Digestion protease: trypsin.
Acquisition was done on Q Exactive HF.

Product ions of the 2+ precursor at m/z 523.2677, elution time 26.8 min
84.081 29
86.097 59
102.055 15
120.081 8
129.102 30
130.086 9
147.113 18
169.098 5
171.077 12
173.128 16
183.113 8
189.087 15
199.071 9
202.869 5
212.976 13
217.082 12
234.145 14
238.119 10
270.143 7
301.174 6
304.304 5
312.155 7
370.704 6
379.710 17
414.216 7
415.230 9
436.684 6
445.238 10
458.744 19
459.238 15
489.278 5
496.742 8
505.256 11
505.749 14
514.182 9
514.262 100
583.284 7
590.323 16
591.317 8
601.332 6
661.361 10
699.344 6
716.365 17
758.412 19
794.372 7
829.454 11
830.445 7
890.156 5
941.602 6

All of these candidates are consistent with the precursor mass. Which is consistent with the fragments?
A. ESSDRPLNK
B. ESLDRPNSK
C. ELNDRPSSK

(B)
In terms of matched b and y ions, the counts are 5 for A, 10 for B and 3 for C.

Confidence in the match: very high, 99%
Fragment ions:
- y1, 147.113
- y2, 234.145
- y4, 445.238
- y5, 601.332
- y5 2+, 301.174
- y6, 716.365
- y7, 829.454
- y7 2+, 415.230
- y8 2+, 458.744
- b2, 217.082
- y1-H2O, 129.102
- y1-NH3, 130.086
- y6-NH3, 699.344
- b2-H2O, 199.071
- b3-H2O, 312.155
- b5-H2O, 583.284
- b7-H2O, 794.372
- a1, 102.055
- a2, 189.087
- parent-H2O 2+, 514.262
- K-NH3 immonium, 84.081
- L/I immonium, 86.097